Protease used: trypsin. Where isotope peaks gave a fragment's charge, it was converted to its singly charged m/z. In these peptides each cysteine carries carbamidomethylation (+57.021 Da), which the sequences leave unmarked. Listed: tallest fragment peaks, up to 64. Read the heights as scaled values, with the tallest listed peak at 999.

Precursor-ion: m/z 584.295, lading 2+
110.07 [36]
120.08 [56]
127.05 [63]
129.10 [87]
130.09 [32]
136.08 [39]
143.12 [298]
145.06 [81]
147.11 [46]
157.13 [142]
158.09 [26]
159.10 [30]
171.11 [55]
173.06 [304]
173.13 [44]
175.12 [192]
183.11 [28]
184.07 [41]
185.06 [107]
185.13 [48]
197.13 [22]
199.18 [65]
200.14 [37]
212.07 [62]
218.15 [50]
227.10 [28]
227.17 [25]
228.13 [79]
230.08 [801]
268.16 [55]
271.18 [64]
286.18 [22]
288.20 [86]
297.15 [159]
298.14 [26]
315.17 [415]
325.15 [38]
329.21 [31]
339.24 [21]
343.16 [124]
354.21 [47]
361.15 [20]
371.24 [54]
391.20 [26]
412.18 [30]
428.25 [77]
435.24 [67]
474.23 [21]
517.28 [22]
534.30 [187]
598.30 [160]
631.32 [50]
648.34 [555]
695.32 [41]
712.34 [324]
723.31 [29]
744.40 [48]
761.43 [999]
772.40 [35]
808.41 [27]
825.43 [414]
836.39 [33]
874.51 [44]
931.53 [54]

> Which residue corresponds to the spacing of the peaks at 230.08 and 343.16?
gap=113.08; residue=leucine or isoleucine (L/I); residue mass=113.08

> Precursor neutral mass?
1166.575 Da, from (m/z − 1.00728) × 2.

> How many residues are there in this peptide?
9 residues long.

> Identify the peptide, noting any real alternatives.
- NDIITLCYR - 95%

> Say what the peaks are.
136.08 -> imm Y, 158.09 -> y1-NH3, 175.12 -> y1, 212.07 -> b2-H2O, 230.08 -> b2, 315.17 -> a3, 325.15 -> b3-H2O, 343.16 -> b3, 695.32 -> y5-NH3, 712.34 -> y5, 808.41 -> y6-NH3, 825.43 -> y6

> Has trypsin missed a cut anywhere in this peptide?
The peptide contains none.

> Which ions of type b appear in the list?
b2 and b3.

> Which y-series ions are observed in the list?
y1, y5 and y6.

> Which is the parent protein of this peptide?
SFRICE_013919 (SFRICE_013919, A0A2H1WGZ3, Spodoptera frugiperda), residues 14 to 22.